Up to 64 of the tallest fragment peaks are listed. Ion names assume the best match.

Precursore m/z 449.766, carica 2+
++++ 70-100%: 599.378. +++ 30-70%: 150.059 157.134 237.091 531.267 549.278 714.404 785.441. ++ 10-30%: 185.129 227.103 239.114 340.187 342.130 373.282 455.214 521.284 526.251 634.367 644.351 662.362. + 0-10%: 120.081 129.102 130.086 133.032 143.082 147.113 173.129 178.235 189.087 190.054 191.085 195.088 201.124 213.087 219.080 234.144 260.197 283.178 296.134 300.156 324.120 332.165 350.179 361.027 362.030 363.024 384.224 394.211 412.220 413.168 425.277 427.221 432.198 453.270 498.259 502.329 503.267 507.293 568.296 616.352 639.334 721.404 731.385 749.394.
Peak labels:
y(1)+ +K	147.113
y(2)+ +L	260.197
y(3)+ +I	373.282
y(4)+ +E	502.329
y(5)+ +P	599.378
y(6)+ +D	714.404
y(7)+ +A	785.441
b(2)+ +LA	185.129
b(3)+ +D	300.156
b(5)+ +PE	526.251
b(6)+ +I	639.334
y(1)-H2O+	129.102
y(1)-NH3+	130.086
a(2)+	157.134
a(5)+	498.259
int DPE-H2O	324.120
int PEI	340.187
int DPE	342.130
int ADPE	413.168
int PEIL	453.270
int DPEI	455.214
Possible sequences:
#1 LADPEILK, 99%
Mods: none; Calculated mass: 897.5171 Da; Bonds covered: 7 of 7; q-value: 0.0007; Observed mass: 897.517 Da

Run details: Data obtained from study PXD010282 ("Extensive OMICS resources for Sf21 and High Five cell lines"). Organisms in this study: Spodoptera frugiperda and Trichoplusia ni. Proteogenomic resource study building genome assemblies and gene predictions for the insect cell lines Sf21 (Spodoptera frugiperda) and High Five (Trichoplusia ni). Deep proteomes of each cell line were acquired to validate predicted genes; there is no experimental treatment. Sample details: strain: High Five; material: cells; extract: tryptic peptides, high pH reversed-phase prefractionated; method: MaxQuant Andromeda peak list, HCD FTMS. Digest: trypsin. Charge deconvolution was applied to those fragments whose charge was readable.